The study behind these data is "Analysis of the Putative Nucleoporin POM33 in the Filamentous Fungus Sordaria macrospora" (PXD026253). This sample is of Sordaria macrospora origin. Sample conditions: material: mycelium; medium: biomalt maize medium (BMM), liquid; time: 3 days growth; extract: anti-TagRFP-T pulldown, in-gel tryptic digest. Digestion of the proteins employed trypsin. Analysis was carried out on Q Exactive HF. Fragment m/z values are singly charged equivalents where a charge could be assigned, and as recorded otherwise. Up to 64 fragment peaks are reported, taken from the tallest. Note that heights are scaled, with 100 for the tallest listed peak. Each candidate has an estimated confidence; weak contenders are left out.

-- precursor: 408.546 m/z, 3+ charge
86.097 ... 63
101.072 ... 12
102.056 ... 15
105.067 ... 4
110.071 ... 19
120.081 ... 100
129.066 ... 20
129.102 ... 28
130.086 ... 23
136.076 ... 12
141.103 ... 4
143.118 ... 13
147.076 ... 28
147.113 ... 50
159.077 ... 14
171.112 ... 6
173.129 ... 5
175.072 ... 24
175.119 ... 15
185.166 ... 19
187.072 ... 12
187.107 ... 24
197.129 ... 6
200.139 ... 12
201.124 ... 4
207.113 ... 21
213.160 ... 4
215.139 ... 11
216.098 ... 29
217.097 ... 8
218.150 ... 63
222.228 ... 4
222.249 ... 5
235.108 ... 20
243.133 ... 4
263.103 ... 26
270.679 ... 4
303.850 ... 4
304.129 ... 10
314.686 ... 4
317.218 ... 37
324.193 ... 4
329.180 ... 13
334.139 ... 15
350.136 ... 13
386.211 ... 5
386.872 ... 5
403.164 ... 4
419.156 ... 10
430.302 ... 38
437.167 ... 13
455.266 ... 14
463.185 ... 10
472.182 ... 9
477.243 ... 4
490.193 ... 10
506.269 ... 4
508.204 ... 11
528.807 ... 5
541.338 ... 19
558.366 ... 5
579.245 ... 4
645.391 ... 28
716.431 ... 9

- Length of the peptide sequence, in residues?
  Number of residues: 12.

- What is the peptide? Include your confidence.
    SSFDAASQIVAK - 99%

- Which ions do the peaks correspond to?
  y1	147.113
y2	218.150
y3	317.218
y4	430.302
y5	558.366
y6	645.391
y7	716.431
b2	175.072
b4	437.167
b5	508.204
b6	579.245
y1-H2O	129.102
y1-NH3	130.086
y2-H2O	200.139
y2-NH3	201.124
y5-NH3	541.338
y6-NH3^2	314.686
b3-H2O	304.129
b4-H2O	419.156
b5-H2O	490.193
a2	147.076
internal VA-CO	143.118
internal AS	159.077
internal VA	171.112
internal IV-CO	185.166
internal DA	187.072
internal SF-CO	207.113
internal IV	213.160
internal SQ	216.098
internal SF-H2O	217.097
internal SF	235.108
internal FD	263.103
internal SQI	329.180
internal FDA	334.139
internal SFD	350.136
Imm-L/I	86.097
Imm-Q	101.072
Imm-F	120.081

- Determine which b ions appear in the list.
  b2, b4, b5 and b6.

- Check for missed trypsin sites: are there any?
  None.

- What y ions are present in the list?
  y1, y2, y3, y4, y5, y6 and y7.